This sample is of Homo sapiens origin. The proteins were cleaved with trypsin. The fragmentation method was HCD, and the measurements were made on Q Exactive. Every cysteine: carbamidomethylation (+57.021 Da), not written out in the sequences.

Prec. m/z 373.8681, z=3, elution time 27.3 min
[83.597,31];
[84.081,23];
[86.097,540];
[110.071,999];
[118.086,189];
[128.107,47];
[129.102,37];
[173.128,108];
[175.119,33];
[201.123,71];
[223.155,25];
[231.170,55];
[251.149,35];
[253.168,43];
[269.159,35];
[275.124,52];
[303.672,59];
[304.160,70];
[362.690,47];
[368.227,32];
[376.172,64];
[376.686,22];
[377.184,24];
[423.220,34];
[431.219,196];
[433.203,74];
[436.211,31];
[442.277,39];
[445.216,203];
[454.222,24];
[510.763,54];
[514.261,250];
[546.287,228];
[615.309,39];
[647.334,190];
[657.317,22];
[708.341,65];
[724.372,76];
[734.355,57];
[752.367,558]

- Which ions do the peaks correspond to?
  * 118.086 = y1 +V
* 231.170 = y2 +L
* 368.227 = y3 +H
* 303.672 = y5²⁺ +TH
* 514.261 = b4
* 615.309 = b5 +T
* 752.367 = b6 +H
* 376.686 = b6²⁺
* 445.216 = b7²⁺ +H
* 253.168 = b2-NH3
* 734.355 = b6-H2O
* 436.211 = b7-H2O²⁺
* 724.372 = a6
* 223.155 = internal HL-CO
* 251.149 = internal HL
* 275.124 = internal HH
* 376.172 = internal THH
* 86.097 = imm L/I
* 110.071 = imm H

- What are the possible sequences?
  LREDTHHLV 98%

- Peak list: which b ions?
  b4, b5, b6 and b7.

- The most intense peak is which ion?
  The peak at m/z 110.071 is assigned to imm H, which represents the immonium ion of histidine.

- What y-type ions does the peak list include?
  y1, y2, y3 and y5.

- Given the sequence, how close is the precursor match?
  m/z (calc) = 373.8684; error = -0.7 ppm.